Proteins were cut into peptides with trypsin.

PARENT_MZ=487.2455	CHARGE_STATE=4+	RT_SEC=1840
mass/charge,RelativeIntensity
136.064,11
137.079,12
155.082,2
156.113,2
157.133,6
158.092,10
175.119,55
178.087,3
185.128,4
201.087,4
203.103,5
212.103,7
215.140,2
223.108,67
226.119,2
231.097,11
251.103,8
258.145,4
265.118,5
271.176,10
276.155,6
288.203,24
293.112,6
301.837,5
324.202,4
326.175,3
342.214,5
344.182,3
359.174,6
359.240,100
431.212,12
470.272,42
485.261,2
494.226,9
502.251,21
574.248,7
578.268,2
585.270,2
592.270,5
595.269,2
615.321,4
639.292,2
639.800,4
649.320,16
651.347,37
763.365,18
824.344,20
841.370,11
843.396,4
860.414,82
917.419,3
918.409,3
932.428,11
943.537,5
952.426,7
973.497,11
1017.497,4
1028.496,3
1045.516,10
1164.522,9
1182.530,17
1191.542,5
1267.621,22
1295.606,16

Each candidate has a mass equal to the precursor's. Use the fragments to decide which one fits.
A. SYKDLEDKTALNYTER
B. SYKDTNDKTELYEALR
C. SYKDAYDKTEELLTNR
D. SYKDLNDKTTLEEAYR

B (SYKDTNDKTELYEALR).

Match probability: 99%
Interpreted peaks:
  157.133 internal-AL-CO
  158.092 y1-NH3
  175.119 y1
  185.128 internal-AL
  201.087 internal-EA
  203.103 internal-TE-CO
  223.108 a2
  231.097 internal-TE
  251.103 b2
  265.118 internal-YE-CO
  271.176 y2-NH3
  288.203 y2
  293.112 internal-YE
  326.175 y5^2+
  342.214 y3-NH3
  344.182 internal-TEL
  359.240 y3
  470.272 y4-H2O
  494.226 b4
  595.269 b5
  639.800 b11-NH3^2+
  649.320 precursor^3+
  651.347 y5
  824.344 b7
  952.426 b8
  1164.522 b10-H2O
  1182.530 b10
  1267.621 a11
  1295.606 b11